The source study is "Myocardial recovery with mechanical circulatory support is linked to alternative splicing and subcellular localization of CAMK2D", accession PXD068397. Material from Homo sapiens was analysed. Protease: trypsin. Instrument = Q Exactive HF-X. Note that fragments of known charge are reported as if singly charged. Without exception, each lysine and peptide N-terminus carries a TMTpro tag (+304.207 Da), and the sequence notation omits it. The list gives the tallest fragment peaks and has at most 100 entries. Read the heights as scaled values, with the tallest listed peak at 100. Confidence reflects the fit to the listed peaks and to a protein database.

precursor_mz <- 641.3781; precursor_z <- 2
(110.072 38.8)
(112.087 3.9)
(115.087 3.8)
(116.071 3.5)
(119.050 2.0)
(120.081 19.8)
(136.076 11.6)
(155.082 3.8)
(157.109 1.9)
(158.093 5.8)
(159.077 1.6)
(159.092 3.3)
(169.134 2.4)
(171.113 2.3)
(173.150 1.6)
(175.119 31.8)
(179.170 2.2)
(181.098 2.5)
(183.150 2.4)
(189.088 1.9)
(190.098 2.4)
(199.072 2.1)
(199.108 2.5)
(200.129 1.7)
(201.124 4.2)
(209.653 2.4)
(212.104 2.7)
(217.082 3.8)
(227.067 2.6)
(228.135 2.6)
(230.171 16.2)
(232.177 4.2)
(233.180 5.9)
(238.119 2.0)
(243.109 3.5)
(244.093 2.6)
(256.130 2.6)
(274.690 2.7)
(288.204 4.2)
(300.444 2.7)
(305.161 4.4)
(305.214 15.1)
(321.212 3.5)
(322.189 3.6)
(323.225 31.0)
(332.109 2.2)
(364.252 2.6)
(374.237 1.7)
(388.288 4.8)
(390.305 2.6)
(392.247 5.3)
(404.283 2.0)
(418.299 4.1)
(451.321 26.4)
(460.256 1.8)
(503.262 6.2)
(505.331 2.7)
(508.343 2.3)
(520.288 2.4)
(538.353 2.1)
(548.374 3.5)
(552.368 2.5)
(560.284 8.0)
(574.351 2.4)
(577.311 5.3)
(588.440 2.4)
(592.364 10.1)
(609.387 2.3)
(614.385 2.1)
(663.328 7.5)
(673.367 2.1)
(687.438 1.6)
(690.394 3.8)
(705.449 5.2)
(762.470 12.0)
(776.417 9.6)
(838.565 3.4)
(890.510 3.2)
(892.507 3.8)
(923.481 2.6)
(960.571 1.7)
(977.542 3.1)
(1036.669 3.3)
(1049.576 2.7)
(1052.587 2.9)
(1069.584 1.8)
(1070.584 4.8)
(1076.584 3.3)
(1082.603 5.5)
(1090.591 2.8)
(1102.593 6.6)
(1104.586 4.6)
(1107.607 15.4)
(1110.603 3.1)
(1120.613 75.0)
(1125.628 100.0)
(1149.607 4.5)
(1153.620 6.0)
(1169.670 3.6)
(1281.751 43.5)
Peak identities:
- y1, 175.119
- y2, 322.189
- y4, 520.288
- y5, 577.311
- y6, 690.394
- y8, 890.510
- b1, 392.247
- b2, 505.331
- b3, 592.364
- b4, 705.449
- b5, 762.470
- b7, 960.571
- y1-H2O, 157.109
- y1-NH3, 158.093
- y2-NH3, 305.161
- y4-NH3, 503.262
- y5-NH3, 560.284
- y6-NH3, 673.367
- b3-H2O, 574.351
- b4-H2O, 687.438
- a1, 364.252
- p, 1281.751
- Imm-R-NH3, 112.087
- Imm-F, 120.081
- tag ion, 305.214
Likeliest peptide: SLSLGPTFR
Chance of being right: 99%
Chemical formula: C52[13C]7H97N13[15N]2O16 | Theoretical neutral mass: 1280.7413 Da | Precursor error: +0.2 ppm | Intensity explained: 28% | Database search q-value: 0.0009 | Source protein: Rho family-interacting cell polarization regulator 1 (RIPOR1, Q6ZS17) | Protein positions: 1123-1131 | Organism: Homo sapiens